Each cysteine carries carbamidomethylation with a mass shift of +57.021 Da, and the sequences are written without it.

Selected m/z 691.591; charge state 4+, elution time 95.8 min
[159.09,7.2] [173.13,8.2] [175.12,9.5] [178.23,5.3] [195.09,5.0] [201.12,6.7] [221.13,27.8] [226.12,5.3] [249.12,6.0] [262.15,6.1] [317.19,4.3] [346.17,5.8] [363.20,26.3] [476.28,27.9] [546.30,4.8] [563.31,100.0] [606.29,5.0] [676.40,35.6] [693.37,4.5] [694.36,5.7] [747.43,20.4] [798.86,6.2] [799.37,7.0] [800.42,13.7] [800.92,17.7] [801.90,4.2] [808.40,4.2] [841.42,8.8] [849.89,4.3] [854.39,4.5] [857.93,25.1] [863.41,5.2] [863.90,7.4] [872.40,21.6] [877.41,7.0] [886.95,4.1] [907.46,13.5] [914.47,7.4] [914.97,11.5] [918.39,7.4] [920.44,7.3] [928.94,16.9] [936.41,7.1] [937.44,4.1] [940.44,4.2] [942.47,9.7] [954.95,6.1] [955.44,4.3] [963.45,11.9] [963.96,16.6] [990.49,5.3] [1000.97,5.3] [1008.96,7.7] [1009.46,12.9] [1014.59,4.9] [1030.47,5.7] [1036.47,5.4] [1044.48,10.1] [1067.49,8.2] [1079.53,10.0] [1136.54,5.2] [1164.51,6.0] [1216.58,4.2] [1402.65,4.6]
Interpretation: TFDKNGDGTIDFREFICALSITSR
How sure: secure
Modifications: only the fixed ones | Elemental formula: C120H187N33O40S | Monoisotopic mass: 2762.3334 Da | Matched intensity: 70% | Bonds covered: 16 of 23 | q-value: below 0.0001 | Observed mass: 2762.335 Da | Residues whose order the peaks leave open: T1-F2, D3-K4, G6-T9, F12-E14
Fragment annotation: y1 +R (175.12), y2 +S (262.15), y3 +T (363.20), y4 +I (476.28), y5 +S (563.31), y6 +L (676.40), y7 +A (747.43), y8 +C (907.46), y13²⁺ (800.42), y14²⁺ +D (857.93), y15²⁺ +I (914.47), y19²⁺ (1079.53), y20²⁺ +N (1136.54), b2 +TF (249.12), b5 +DKN (606.29), b9 (936.41), b11 +ID (1164.51), b14²⁺ +FRE (798.86), b15²⁺ +F (872.40), b16²⁺ +I (928.94), b17²⁺ +C (1008.96), b18²⁺ +A (1044.48), y3-NH3 (346.17), b9-H2O (918.39), a2 (221.13), int LS-CO (173.13), int LS (201.12), y13²⁺ M+1 (800.92), y15²⁺ M+1 (914.97), b17²⁺ M+1 (1009.46)

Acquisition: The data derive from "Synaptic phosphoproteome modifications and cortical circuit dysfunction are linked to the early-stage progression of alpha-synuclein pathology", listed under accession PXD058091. The analysed material came from Mus musculus. Recorded for this sample: strain: C57; material: sensorimotor cortex homogenate; treatment: alpha-synuclein preformed fibrils; time: 3 months post-injection; extract: phosphopeptide enrichment (PolyMAC). Digested with trypsin. Acquired on Orbitrap Fusion Lumos with HCD.